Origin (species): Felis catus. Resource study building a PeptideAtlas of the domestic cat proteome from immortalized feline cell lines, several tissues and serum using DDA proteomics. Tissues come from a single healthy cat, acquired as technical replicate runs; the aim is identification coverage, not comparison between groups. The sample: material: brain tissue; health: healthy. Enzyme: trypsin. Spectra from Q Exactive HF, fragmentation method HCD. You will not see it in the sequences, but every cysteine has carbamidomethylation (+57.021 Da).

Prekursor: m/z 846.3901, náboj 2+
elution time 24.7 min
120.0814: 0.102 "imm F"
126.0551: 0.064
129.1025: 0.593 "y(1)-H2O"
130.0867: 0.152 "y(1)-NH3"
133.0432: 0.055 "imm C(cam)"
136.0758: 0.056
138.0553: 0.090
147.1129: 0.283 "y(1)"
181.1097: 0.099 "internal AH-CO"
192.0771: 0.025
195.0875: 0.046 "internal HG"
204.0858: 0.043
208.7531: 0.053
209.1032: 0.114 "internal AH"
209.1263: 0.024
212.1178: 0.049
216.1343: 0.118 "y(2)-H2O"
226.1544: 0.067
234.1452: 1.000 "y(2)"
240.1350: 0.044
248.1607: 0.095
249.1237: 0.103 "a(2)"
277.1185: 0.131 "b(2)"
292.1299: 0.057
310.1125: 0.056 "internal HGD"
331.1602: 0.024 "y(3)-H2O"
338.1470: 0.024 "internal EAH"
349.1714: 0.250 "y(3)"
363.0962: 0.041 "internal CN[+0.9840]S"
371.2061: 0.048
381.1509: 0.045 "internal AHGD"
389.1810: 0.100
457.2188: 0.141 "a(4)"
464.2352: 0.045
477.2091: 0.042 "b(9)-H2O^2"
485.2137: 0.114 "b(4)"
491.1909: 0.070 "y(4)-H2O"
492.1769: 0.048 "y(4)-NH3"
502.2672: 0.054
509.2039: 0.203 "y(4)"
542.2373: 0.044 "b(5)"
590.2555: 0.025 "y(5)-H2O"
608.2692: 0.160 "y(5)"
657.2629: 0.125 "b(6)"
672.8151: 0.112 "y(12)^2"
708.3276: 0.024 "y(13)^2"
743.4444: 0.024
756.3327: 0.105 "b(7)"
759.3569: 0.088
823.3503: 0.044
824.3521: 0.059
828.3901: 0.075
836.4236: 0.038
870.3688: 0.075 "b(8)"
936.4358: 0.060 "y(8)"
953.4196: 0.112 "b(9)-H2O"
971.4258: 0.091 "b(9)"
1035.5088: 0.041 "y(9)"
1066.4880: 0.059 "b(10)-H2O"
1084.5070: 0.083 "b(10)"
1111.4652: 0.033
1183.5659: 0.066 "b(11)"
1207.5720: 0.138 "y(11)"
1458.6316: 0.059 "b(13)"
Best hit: FEAHGDVNTIVCN[+0.9840]SK (99%)
PTMs: deamidation on N13 | Precursor mass error: +2.1 ppm | Share of listed intensity explained: 80% | Backbone bonds with an ion: 13 of 14 | Taxon: Felis catus | Measured neutral mass: 1690.766 Da | Order not fixed by the main ion series: F1-E2